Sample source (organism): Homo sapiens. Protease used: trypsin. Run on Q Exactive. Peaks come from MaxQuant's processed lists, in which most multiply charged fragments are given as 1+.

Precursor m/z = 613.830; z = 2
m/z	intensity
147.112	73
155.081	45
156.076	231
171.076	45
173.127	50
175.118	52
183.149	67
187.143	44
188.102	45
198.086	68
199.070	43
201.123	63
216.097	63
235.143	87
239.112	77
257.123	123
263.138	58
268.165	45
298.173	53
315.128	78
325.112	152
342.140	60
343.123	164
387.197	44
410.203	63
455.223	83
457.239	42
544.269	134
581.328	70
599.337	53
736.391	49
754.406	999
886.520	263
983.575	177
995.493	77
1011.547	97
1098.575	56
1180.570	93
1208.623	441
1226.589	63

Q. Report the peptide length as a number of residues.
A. 12 residues.

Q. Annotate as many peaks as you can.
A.
156.076: y1
257.123: y2
457.239: y4
544.269: y5
754.406: y7
1011.547: y10
1098.575: y11
216.097: b2
239.112: y2-H2O
736.391: y7-H2O
198.086: b2-H2O
199.070: b2-NH3
342.140: b4-H2O
343.123: b4-NH3
455.223: b5-H2O
188.102: a2
173.127: SL-CO internal
201.123: SL internal
298.173: SLP internal
599.337: PLSSLT internal

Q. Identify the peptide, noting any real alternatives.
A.
1. QSGSLPLSSLTH (0.90)

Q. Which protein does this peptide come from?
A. Origin recognition complex subunit 2 (ORC2, Q13416), residues 468 to 479.

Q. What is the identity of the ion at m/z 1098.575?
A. m/z 1098.575 corresponds to y11, i.e. the last 11 residues (SGSLPLSSLTH), charge 1+.

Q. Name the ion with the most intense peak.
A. The m/z 754.406 peak is y7, meaning the last 7 residues (PLSSLTH), charge 1+.

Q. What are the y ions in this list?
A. y1, y2, y4, y5, y7, y10 and y11.